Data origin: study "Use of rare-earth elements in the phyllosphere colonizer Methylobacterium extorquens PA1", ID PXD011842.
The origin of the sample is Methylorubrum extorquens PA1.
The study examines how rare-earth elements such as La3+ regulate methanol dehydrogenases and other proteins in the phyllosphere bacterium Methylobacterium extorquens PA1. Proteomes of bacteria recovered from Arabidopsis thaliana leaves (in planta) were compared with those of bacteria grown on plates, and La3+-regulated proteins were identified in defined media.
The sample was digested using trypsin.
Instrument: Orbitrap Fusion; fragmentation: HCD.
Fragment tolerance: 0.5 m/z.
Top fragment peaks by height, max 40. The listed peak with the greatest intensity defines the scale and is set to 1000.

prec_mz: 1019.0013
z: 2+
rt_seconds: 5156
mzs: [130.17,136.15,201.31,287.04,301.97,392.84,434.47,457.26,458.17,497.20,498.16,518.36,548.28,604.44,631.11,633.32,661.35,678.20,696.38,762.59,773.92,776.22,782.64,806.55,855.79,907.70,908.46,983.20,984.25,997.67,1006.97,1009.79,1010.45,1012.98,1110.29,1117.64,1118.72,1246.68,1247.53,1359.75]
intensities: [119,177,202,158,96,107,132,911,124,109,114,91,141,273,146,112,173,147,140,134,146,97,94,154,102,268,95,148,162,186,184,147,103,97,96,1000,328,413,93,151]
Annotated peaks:
ion	m/z
y4	457.26
y5	604.44
y7	806.55
y8	907.70
y10	1117.64
y11	1246.68
y12	1359.75
b6	678.20
b5-H2O	497.20
b5-NH3	498.16
b6-NH3	661.35
a2	201.31
imm Y	136.15
y4 iso1	458.17
y10 iso1	1118.72
y11 iso1	1247.53
Best match: DLNGDYIEPLTTTFPANR
Estimated probability: 90%
Calculated mass: 2035.9851 Da
Precursor error: +1.5 ppm
Matched intensity: 60%
From protein: Photosynthetic reaction center cytochrome c subunit (pufC, A0A2N9AQP8)
Residues: 288-305
Species: Methylorubrum extorquens
Residues whose order the peaks leave open: D1-Y6, P9-L10, P15-R18